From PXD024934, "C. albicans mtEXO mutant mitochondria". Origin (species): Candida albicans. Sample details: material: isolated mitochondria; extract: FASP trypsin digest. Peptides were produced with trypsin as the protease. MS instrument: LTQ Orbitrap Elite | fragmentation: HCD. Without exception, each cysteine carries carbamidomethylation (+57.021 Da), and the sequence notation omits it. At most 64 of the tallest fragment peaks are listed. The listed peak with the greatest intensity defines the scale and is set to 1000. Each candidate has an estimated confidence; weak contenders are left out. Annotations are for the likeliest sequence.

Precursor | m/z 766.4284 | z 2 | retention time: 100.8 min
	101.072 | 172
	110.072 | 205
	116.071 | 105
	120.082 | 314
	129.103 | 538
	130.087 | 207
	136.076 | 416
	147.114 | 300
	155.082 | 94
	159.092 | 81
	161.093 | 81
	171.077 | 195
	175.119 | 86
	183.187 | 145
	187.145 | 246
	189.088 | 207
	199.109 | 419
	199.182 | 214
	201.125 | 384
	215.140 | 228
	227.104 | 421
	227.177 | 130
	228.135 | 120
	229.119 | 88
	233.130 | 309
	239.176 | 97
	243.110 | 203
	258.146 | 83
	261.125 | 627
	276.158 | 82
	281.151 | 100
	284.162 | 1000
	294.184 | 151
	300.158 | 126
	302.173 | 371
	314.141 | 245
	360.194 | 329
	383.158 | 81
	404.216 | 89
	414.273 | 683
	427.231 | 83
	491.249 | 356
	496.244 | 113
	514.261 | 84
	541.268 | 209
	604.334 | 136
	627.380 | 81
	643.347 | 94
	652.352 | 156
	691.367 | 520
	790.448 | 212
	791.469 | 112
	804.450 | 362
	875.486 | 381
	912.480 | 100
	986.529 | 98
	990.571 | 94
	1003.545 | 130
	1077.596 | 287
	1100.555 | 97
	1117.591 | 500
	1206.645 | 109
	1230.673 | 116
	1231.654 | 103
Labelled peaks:
- 147.114: y(1)+ +K
- 276.158: y(2)+ +E
- 404.216: y(3)+ +Q
- 491.249: y(4)+ +S
- 604.334: y(5)+ +L
- 691.367: y(6)+ +S
- 804.450: y(7)+ +I
- 875.486: y(8)+ +A
- 1003.545: y(9)+ +Q
- 1117.591: y(10)+ +N
- 1230.673: y(11)+ +I
- 189.088: b(2)+ +ST
- 302.173: b(3)+ +L
- 129.103: y(1)-H2O+
- 130.087: y(1)-NH3+
- 258.146: y(2)-H2O+
- 986.529: y(9)-NH3+
- 1100.555: y(10)-NH3+
- 171.077: b(2)-H2O+
- 284.162: b(3)-H2O+
- 161.093: a(2)+
- 427.231: int(INQA)
- 101.072: immonium Q
Peptide candidates:
1. STLINQAISLSQEK - highly likely
Molecular formula: C65H114N18O24
Calculated monoisotopic mass: 1530.8253 Da
Bonds covered: 12 of 13
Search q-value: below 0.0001
From protein: Small ribosomal subunit protein mS29 (CAALFM_C602370CA, A0A1D8PPW1)
Protein's organism: Candida albicans
Observed mass: 1530.842 Da
Residues the ladder does not order: S1-T2